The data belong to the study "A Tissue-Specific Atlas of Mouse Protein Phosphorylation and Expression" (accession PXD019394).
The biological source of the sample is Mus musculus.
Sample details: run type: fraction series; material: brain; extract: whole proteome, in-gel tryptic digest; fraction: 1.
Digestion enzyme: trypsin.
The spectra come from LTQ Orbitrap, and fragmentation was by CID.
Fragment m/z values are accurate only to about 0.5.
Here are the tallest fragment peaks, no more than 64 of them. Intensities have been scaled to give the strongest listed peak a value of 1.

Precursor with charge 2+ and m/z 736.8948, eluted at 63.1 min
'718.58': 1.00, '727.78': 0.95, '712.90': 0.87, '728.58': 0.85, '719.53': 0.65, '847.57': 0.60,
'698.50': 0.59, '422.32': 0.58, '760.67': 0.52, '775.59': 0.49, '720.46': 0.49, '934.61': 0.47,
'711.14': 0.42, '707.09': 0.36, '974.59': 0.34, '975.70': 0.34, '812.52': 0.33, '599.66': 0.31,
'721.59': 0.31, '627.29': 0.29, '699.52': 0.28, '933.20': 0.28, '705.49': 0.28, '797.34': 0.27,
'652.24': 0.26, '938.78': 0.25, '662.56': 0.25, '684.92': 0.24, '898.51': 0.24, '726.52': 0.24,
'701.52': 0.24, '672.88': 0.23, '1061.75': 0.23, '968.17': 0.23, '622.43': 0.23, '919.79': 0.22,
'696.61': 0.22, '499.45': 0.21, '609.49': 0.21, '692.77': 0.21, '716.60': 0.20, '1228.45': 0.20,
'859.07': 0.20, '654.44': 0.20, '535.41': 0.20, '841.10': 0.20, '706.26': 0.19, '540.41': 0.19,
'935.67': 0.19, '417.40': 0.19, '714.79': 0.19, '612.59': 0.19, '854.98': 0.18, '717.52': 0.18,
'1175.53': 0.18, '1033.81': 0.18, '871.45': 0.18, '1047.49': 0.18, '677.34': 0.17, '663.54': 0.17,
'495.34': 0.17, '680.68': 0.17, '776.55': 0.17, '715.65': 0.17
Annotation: 422.32 is y4, 499.45 is b5, 535.41 is y5, 652.24 is y11++, 662.56 is b6, 698.50 is y6, 699.52 is y6 13C, 701.52 is y12++, 727.78 is precursor-H2O++, 775.59 is b7, 776.55 is b7 13C, 938.78 is b8, 974.59 is y8, 1033.81 is b9-H2O, 1061.75 is y9
Likeliest peptide: AVQLSYLYLGAM(ox)K
Confidence: firm, 99%
Alternatives: none in contention
Modifications: oxidation on M12
Molecular formula: C68H109N15O19S
Error: +0.4 ppm
Bonds covered: 8 of 12
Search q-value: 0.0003
Observed mass: 1471.775 Da
Stretches of unproven order: Q3-L4, G10-K13